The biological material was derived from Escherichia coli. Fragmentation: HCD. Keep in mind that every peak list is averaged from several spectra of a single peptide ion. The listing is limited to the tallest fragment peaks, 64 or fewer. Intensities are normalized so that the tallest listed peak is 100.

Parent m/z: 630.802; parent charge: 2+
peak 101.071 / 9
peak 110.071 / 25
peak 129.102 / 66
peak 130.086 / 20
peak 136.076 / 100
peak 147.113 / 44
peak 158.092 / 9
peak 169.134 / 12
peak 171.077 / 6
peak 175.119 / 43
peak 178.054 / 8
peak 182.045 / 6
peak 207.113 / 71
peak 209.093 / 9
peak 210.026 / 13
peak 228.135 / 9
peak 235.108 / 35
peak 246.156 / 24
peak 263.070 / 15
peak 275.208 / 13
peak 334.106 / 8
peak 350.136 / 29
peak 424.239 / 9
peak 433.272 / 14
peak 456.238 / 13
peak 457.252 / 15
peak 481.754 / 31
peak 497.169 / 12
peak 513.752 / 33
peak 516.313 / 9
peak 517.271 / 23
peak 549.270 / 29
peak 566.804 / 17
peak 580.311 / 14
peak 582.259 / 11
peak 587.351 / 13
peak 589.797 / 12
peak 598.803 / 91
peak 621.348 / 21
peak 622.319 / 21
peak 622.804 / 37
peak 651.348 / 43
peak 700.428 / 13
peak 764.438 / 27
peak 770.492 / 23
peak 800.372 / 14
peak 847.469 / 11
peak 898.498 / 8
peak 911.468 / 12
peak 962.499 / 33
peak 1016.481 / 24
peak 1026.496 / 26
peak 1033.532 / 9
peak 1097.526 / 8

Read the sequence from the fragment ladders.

Precursor m/z 630.802, charge 2+, neutral mass 1259.589 Da.

y series, C-terminal end first, starting from the mass of water plus a proton (19.018):
y1 147.113: +128.095 = K
y2 275.208: +128.095 = K
y? 580.311: +305.103 = residues not identified by this step
y? 651.348: +71.037 = A
y? 764.438: +113.090 = L/I
y? 911.468: +147.030 = M(+15.99)
y? 1026.496: +115.028 = D
y? 1097.526: +71.030 = A
From the end of the y ladder to the whole peptide (MH+): 163.07 = Y

b ladder, read from the N-terminal end, beginning with a proton (1.007):
b2 235.108: +234.101 = a gap consistent with A + Y, or F + S, or H + P
b3 350.136: +115.028 = D
b4 497.169: +147.033 = M(+15.99)

Combined: YADM[+15.9949]LA(305.103 Da)KK. These steps give only the mass of each gap. I and L are not distinguished.

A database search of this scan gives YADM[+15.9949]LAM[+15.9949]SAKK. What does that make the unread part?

Gap 305.103 -> M[+15.9949]SA (305.105)
Its calculated mass is 1259.589 Da, and the precursor gives 1259.589.

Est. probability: 0.99
Assigned peaks: immonium Y = 136.076 | parent-64^2 = 598.803 | a2 = 207.113 | y1-18 = 129.102 | y1 = 147.113 | y6 = 651.348 | b2 = 235.108 | y9^2 = 513.752 | y9-64 = 962.499 | y9-64^2 = 481.754 | b3 = 350.136 | y10^2 = 549.270 | y7 = 764.438 | y9 = 1026.496 | y10-64^2 = 517.271 | y1-17 = 130.086 | internal DM[+15.9949] = 263.070 | y5 = 580.311 | y7-64 = 700.428 | y8^2 = 456.238 | y6-64 = 587.351 | y2 = 275.208 | y8 = 911.468 | b4 = 497.169 | y8-64 = 847.469 | y5-64 = 516.313 | y8-64^2 = 424.239 | y10-64 = 1033.532 | internal ADM[+15.9949] = 334.106 | y10 = 1097.526